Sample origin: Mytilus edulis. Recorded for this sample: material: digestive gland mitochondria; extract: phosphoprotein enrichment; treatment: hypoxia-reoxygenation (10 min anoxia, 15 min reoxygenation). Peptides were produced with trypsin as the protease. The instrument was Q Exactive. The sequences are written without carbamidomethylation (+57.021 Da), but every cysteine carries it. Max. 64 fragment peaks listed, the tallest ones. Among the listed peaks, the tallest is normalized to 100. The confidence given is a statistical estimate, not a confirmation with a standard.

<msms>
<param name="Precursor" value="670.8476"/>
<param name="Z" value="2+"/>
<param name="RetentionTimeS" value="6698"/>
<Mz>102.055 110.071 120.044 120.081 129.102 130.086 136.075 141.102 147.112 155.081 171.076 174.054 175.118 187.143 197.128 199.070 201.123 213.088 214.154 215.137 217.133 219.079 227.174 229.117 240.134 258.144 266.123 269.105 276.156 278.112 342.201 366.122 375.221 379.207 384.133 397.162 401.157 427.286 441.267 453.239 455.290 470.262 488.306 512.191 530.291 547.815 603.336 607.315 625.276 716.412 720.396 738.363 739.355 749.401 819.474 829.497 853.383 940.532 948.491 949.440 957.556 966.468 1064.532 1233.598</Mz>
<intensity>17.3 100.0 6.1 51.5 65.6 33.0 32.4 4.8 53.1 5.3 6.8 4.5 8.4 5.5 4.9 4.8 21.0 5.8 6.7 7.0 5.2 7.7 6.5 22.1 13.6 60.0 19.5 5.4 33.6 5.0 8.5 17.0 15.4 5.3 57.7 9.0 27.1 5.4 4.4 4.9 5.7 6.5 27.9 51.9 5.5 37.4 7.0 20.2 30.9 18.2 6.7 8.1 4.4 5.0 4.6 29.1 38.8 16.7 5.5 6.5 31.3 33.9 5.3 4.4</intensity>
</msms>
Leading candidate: DMHQILDLVEK
Confidence: almost certain
PTMs: none
Chemical formula: C58H97N15O19S
Intensity explained: 76%
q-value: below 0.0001
Precursor neutral mass: 1339.681 Da
Explained peaks:
- 110.071: H immonium
- 129.102: y1-H2O+
- 258.144: y2-H2O+
- 384.133: b3+
- 147.112: y1+
- 512.191: b4+
- 853.383: b7+
- 547.815: y9++
- 966.468: b8+
- 276.156: y2+
- 130.086: y1-NH3+
- 957.556: y8+
- 625.276: b5+
- 829.497: y7+
- 488.306: y4+
- 229.117: internal LD
- 201.123: internal LD-CO
- 266.123: internal HQ
- 716.412: y6+
- 102.055: E immonium
- 366.122: b3-H2O+
- 940.532: y8-NH3+
- 375.221: y3+
- 397.162: internal MHQ
- 342.201: internal ILD
- 738.363: b6+
- 219.079: a2+
- 603.336: y5+
- 227.174: internal IL
- 470.262: internal QILD
- 949.440: b8-NH3+
- 269.105: internal MH
- 379.207: internal HQI
- 441.267: internal LDLV